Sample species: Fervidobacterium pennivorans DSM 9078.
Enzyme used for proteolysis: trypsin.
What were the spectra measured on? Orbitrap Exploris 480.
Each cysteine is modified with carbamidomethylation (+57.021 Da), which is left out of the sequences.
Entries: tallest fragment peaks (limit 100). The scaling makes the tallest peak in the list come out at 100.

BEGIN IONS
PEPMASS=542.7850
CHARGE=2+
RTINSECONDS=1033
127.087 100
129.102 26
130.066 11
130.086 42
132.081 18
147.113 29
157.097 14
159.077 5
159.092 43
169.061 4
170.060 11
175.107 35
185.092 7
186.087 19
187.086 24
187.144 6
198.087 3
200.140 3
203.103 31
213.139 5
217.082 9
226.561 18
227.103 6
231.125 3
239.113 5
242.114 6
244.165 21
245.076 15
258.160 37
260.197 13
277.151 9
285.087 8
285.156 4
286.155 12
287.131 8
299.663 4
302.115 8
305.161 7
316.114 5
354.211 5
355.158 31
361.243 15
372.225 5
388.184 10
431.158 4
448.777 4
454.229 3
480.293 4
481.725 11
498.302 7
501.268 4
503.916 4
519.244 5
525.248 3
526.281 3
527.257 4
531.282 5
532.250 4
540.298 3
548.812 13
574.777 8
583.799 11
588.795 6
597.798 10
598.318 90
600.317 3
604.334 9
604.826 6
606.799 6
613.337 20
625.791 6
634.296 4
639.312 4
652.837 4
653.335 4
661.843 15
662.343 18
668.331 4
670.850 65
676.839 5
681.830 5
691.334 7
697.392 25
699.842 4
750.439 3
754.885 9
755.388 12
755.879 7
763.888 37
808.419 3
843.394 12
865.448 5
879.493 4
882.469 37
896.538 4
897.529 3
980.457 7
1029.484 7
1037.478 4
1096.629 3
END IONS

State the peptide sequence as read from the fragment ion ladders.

Taking the precursor at m/z 542.7850 with its charge of 2+, we get a neutral mass of 1083.555 Da.

We read the y series from the C-terminus, starting from water plus a proton (19.018):
y1 147.113: +128.095 = K
y2 244.165: +97.052 = P
y3 372.225: +128.060 = Q
y4 501.268: +129.043 = E
y5 598.318: +97.050 = P
y6 697.392: +99.074 = V
y8 882.469: +185.077 = tentatively A + N, or G + Q, order unknown
Delta (MH+ - last y): 202.09 = tentatively A + M, or T + T, order unknown

Reading the b ions from the N-terminus, with a proton (1.007) as the start:
b2 203.103: +202.096 = tentatively A + M, or T + T, order unknown
b4 388.184: +185.081 = tentatively A + N, or G + Q, order unknown

So far the sequence reads {202.096}{185.081}VPEQPK, with masses in place of the unread parts.

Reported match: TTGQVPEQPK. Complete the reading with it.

202.096 = TT (calculated 202.095)
185.081 = GQ (calculated 185.080)
The peptide's calculated mass is 1083.556 Da.

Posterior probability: 99%
Ions assigned: 129.102 -> y1-H2O | 130.086 -> y1-NH3 | 147.113 -> y1 | 175.107 -> a2 | 185.092 -> b2-H2O | 203.103 -> b2 | 242.114 -> b3-H2O | 244.165 -> y2 | 285.156 -> internal-GQV | 299.663 -> y5²⁺ | 354.211 -> y3-H2O | 372.225 -> y3 | 388.184 -> b4 | 454.229 -> internal-QVPE | 501.268 -> y4 | 598.318 -> y5 | 697.392 -> y6 | 808.419 -> y7-NH3 | 865.448 -> y8-NH3 | 882.469 -> y8